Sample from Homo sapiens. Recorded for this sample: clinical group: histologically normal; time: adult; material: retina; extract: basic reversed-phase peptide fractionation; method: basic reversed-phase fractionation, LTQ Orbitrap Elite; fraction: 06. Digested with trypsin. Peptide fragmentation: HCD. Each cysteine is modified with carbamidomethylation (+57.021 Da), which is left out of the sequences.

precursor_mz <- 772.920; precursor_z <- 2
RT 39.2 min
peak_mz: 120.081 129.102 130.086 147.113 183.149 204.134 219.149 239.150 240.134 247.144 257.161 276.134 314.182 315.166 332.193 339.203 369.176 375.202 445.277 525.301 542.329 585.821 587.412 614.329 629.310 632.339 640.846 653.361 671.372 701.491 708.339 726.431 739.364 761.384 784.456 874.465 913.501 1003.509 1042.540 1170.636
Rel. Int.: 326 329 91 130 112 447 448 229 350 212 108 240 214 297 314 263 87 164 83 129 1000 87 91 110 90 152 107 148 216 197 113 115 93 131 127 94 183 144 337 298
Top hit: VFQKEEIEPLQGK, 99%
Theoretical neutral mass: 1543.8246 Da
Share of listed intensity explained: 82%
Protein: Dystonin (DST, Q03001)
Position in protein: 5326-5338
Observed mass: 1543.825 Da
Stretches of unproven order: V1-F2
Peak identities:
* 120.081 = immonium F
* 129.102 = y1-18
* 130.086 = y1-17
* 147.113 = y1
* 204.134 = y2
* 219.149 = a2
* 247.144 = b2
* 257.161 = internal QK
* 276.134 = internal FQ
* 314.182 = y3-18
* 315.166 = y3-17
* 332.193 = y3
* 339.203 = internal PLQ
* 375.202 = b3
* 445.277 = y4
* 525.301 = y5-17
* 542.329 = y5
* 585.821 = y10^2
* 614.329 = b5-18
* 632.339 = b5
* 640.846 = y11-18^2
* 653.361 = y6-18
* 671.372 = y6
* 761.384 = b6
* 784.456 = y7
* 874.465 = b7
* 913.501 = y8
* 1003.509 = b8
* 1042.540 = y9
* 1170.636 = y10